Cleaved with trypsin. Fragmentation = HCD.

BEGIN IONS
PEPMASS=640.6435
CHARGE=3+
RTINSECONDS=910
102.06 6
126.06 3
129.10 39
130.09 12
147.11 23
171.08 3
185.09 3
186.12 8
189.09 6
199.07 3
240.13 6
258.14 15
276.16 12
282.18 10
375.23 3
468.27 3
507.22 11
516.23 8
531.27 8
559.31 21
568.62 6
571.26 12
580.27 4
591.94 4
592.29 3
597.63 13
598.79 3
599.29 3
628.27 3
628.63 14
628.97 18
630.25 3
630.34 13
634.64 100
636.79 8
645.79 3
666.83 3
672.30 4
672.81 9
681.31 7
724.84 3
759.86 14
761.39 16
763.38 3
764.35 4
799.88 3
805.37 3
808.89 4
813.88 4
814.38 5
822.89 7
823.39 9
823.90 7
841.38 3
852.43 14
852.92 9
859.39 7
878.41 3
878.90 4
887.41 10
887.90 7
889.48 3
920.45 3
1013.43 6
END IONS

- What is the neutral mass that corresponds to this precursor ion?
  1918.909 Da; that is (m/z − 1.00728) times 3.

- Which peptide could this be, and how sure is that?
  ESGKADRDGDKMAPSVEK
Estimated confidence: 0.99

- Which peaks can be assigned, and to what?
  a1 = 102.06; y1-H2O = 129.10; y1-NH3 = 130.09; y1 = 147.11; int(PS) = 185.09; int(GK) = 186.12; a2 = 189.09; b2-H2O = 199.07; y2-H2O = 258.14; y2 = 276.16; y3 = 375.23; b10-H2O(2+) = 507.22; b10(2+) = 516.23; y10(2+) = 531.27; y5 = 559.31; y16(3+) = 568.62; b11-H2O(2+) = 571.26; b11(2+) = 580.27; y17(3+) = 597.63; y6 = 630.34; p-H2O(3+) = 634.64; b12-H2O(2+) = 636.79; b12(2+) = 645.79; y12(2+) = 666.83; b13-H2O(2+) = 672.30; b13-NH3(2+) = 672.81; b13(2+) = 681.31; y14(2+) = 759.86; y7 = 761.39; b15-H2O(2+) = 764.35; b16-H2O(2+) = 813.88; b16-NH3(2+) = 814.38; b16(2+) = 822.89; b16(2+) M+1 = 823.39; y15(2+) = 823.90; b8-H2O = 841.38; y16(2+) = 852.43; b8 = 859.39; b17-H2O(2+) = 878.41; b17-NH3(2+) = 878.90; b17(2+) = 887.41; y8 = 889.48; b10-H2O = 1013.43